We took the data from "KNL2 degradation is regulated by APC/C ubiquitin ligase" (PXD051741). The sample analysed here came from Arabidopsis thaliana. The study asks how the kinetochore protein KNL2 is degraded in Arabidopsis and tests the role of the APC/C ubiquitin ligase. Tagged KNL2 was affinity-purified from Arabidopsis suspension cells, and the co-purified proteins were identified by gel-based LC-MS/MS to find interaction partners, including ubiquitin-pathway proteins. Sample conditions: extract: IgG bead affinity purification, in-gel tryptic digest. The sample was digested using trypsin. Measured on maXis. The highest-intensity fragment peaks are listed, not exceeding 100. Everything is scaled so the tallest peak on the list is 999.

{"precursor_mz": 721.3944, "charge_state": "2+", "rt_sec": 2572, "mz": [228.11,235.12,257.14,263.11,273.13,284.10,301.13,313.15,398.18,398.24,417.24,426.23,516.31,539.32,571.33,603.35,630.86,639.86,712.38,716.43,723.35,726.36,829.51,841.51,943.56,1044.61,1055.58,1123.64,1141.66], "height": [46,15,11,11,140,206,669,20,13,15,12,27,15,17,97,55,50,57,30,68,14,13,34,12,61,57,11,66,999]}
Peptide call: YHPTNLLSVIER (near certain, 99%)
Chemical formula: C65H104N18O19
Backbone bonds with an ion: 9 of 11
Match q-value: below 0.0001
Observed mass: 1440.774 Da
Interpreted peaks: 417.24: y3, 516.31: y4, 603.35: y5, 716.43: y6, 829.51: y7, 943.56: y8, 1044.61: y9, 1141.66: y10, 571.33: y10^2, 639.86: y11^2, 301.13: b2, 398.18: b3, 726.36: b6, 1123.64: y10-H2O, 630.86: y11-H2O^2, 273.13: a2, 712.38: prec-H2O^2, 235.12: int(HP), 313.15: int(PTN), 426.23: int(PTNL), 539.32: int(PTNLL)